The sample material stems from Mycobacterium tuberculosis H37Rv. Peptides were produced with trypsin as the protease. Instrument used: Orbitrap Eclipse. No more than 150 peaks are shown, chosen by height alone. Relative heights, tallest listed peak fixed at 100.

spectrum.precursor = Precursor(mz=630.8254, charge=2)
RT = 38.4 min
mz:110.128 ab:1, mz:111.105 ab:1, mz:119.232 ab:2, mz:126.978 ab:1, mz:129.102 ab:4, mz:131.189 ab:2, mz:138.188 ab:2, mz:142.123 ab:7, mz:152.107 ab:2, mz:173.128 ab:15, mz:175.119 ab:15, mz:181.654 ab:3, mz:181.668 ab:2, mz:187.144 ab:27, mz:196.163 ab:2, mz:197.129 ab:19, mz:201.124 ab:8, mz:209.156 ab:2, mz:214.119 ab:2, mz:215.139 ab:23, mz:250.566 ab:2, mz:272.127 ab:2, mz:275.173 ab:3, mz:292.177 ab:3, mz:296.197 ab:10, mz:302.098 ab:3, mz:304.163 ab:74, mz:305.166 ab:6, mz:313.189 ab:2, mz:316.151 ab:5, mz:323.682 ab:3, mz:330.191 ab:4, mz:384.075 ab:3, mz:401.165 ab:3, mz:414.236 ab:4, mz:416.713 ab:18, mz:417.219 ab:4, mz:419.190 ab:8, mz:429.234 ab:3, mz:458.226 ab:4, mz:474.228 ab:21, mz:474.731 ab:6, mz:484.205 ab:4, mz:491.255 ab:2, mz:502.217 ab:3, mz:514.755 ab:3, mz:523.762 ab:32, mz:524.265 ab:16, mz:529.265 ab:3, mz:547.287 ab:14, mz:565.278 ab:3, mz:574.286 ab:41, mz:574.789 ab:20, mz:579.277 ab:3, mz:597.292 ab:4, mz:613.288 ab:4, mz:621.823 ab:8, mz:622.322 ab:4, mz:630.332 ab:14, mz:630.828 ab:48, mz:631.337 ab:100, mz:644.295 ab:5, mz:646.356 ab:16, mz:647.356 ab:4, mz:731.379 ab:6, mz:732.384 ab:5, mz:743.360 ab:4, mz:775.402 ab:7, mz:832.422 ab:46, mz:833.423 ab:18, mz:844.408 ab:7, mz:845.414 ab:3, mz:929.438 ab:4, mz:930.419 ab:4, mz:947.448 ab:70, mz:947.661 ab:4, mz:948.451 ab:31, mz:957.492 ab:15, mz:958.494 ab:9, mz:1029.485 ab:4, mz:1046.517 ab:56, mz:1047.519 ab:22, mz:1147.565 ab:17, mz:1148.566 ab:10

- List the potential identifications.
  ITVDGEVKDER
Certainty: almost certain

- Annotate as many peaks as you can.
  175.119 (y1 +R) | 304.163 (y2 +E) | 419.190 (y3 +D) | 547.287 (y4 +K) | 646.356 (y5 +V) | 323.682 (y5 2+) | 775.402 (y6 +E) | 832.422 (y7 +G) | 416.713 (y7 2+) | 947.448 (y8 +D) | 474.228 (y8 2+) | 1046.517 (y9 +V) | 523.762 (y9 2+) | 1147.565 (y10 +T) | 574.286 (y10 2+) | 215.139 (b2 +IT) | 429.234 (b4 +VD) | 957.492 (b9) | 929.438 (y8-H2O) | 930.419 (y8-NH3) | 1029.485 (y9-NH3) | 514.755 (y9-H2O 2+) | 565.278 (y10-H2O 2+) | 197.129 (b2-H2O) | 296.197 (b3-H2O) | 597.292 (b6-H2O) | 187.144 (a2) | 621.823 (p-H2O 2+) | 630.828 (p 2+) | 173.128 (TV-CO internal) | 201.124 (TV internal) | 272.127 (VDG internal) | 302.098 (DGE internal) | 316.151 (TVD internal) | 414.236 (GEVK internal) | 305.166 (y2 iso1) | 417.219 (y7 2+ iso1) | 474.731 (y8 2+ iso1) | 524.265 (y9 2+ iso1) | 574.789 (y10 2+ iso1) | 622.322 (p-H2O 2+ iso1) | 647.356 (y5 iso1) | 833.423 (y7 iso1) | 948.451 (y8 iso1) | 958.494 (b9 iso1) | 1047.519 (y9 iso1) | 1148.566 (y10 iso1)

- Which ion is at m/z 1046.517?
  m/z 1046.517 is identified as y9, representing the last 9 residues (VDGEVKDER), charge 1+.

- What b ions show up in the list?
  b2, b4 and b9.